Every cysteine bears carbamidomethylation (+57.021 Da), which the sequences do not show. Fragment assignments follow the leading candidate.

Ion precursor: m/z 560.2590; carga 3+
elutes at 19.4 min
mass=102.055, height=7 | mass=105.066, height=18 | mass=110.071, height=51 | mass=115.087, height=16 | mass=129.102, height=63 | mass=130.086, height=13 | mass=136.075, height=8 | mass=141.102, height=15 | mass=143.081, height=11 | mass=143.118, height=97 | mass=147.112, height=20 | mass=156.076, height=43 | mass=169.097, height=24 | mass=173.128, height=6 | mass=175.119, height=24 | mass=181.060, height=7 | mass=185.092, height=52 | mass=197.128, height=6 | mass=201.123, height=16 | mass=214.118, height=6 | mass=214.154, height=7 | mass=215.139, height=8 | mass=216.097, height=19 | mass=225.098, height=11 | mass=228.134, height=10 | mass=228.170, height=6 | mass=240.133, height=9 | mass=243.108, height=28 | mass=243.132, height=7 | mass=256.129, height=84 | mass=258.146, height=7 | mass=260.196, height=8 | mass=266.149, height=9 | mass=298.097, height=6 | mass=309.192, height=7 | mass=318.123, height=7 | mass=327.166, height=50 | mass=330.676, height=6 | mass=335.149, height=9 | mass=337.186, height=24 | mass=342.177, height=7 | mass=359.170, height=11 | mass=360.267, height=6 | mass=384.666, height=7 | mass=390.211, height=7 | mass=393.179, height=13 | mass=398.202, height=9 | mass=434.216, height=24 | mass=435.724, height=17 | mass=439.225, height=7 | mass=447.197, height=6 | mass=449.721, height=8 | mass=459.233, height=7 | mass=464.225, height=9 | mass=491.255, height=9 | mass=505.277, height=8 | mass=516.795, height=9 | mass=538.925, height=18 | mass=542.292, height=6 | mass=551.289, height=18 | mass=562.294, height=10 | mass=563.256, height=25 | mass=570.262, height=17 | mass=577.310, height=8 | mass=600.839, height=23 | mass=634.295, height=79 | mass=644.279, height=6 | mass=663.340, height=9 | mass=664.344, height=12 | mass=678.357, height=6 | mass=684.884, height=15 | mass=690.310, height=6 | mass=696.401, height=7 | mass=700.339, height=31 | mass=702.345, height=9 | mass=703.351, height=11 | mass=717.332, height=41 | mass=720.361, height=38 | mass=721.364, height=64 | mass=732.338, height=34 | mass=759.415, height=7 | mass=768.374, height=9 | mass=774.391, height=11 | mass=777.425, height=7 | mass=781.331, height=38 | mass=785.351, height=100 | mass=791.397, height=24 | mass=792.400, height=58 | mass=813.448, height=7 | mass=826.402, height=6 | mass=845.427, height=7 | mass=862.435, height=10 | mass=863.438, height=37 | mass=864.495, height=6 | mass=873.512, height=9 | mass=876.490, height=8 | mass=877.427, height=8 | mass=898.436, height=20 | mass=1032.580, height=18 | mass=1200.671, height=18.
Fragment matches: Imm-E (102.055), y1 (175.119), b2 (216.097), y2-NH3 (318.123), y2 (335.149), b7-NH3(2+) (384.666), b7(2+) (393.179), y3 (434.216), b8(2+) (449.721), b4 (459.233), precursor-CH4SO(3+) (538.925), y4 (563.256), y5 (634.295), y12-CH4SO(2+) (700.339), y6-CH4SO (717.332), y12(2+) (732.338), y6 (781.331), b7 (785.351), b8 (898.436)
Sequence: SQSRPNDIM(+15.99)AEVCR - 99%
Chemical formula: C65H111N23O25S2 | Mass error: -0.7 ppm | Intensity explained: 27% | From protein: 5'-AMP-activated protein kinase catalytic subunit alpha-1 (PRKAA1, Q13131) | Position in protein: 413-426 | Organism: Homo sapiens | Measured neutral mass: 1677.755 Da | Residues the ladder does not order: S1-Q2, S3-R4, P5-D7

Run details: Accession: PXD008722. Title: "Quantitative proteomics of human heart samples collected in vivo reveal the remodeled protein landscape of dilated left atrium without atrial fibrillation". Source species: Homo sapiens. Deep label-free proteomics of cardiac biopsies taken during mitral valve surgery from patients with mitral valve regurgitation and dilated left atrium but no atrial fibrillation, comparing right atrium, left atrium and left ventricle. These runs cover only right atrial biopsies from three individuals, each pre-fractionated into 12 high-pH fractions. The sample: material: right atrium biopsy; clinical group: mitral valve regurgitation; fraction: 3. Proteolysis was carried out with trypsin. For these measurements the instrument was Q Exactive and fragmentation was done by HCD.